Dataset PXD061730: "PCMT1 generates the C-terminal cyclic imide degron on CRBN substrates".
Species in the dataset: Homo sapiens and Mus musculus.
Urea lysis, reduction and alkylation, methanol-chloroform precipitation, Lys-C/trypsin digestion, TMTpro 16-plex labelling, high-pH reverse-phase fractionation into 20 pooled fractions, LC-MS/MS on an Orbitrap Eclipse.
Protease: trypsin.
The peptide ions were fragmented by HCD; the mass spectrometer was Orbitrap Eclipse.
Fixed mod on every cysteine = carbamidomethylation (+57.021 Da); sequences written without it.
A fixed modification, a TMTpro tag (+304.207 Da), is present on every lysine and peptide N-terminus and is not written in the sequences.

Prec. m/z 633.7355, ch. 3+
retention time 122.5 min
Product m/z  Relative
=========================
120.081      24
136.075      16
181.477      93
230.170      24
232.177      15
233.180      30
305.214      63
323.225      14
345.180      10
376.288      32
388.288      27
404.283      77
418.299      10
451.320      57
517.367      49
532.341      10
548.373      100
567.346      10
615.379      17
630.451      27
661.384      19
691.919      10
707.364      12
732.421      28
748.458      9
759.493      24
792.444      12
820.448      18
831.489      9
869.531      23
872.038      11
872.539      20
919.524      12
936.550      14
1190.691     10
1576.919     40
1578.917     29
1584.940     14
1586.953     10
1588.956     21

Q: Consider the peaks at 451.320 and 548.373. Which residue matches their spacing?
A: A gap of 97.053 fits proline (P), residue mass 97.053.

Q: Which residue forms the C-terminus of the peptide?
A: Lysine, written K.

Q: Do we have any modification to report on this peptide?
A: No, none to report.

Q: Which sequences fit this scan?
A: VIIECKPK - 99%

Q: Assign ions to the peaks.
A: 548.373 -> y2, 404.283 -> b1, 305.214 -> intact tag, 451.320 -> y1, 517.367 -> b2, 376.288 -> a1, 630.451 -> b3, 759.493 -> b4, 919.524 -> b5, 691.919 -> y6++, 748.458 -> y7++

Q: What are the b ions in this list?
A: b1, b2, b3, b4 and b5.

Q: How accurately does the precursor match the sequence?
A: +0.1 ppm, based on a calculated m/z of 633.7354.

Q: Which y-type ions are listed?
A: y1, y2, y6 and y7.